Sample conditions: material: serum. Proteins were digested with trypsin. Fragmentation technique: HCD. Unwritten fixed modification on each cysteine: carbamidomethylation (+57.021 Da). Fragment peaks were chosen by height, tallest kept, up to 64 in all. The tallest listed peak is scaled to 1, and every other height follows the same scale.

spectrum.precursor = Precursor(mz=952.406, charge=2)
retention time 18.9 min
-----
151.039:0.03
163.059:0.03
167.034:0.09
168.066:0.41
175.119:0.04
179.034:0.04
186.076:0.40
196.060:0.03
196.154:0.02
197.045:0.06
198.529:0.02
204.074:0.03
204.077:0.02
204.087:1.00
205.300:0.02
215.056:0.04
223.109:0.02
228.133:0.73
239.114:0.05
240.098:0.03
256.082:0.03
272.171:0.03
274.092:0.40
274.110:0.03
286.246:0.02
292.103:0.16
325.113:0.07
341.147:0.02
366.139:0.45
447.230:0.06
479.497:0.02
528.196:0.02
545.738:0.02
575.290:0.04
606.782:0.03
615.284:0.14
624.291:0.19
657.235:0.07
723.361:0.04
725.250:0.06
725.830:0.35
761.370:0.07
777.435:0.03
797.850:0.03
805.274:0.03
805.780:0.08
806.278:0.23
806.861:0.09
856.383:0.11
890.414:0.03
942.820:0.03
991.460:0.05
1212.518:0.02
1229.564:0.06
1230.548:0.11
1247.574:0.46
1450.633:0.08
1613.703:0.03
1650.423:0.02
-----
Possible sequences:
#1 QQTEWQSGQR + O-linked sugar of composition HexNAc1Hex1NeuAc1 (+656.228 Da) (site open) (0.90)
Assigned peaks:
ion	m/z
y_1	175.119
y_4	447.230
y_5	575.290
y_6	761.370
y_7	890.414
y_8	991.460
b_2-H2O	239.114
b_2-NH3	240.098
b_3-NH3	341.147
oxonium HexNAc-2H2O	168.066
oxonium HexNAc-H2O	186.076
oxonium HexNAc	204.087
oxonium NeuAc-H2O	274.092
oxonium NeuAc	292.103
oxonium HexHexNAc	366.139
Y0^2	624.291
oxonium HexHexNAcNeuAc	657.235
Y1^2	725.830
Y0	1247.574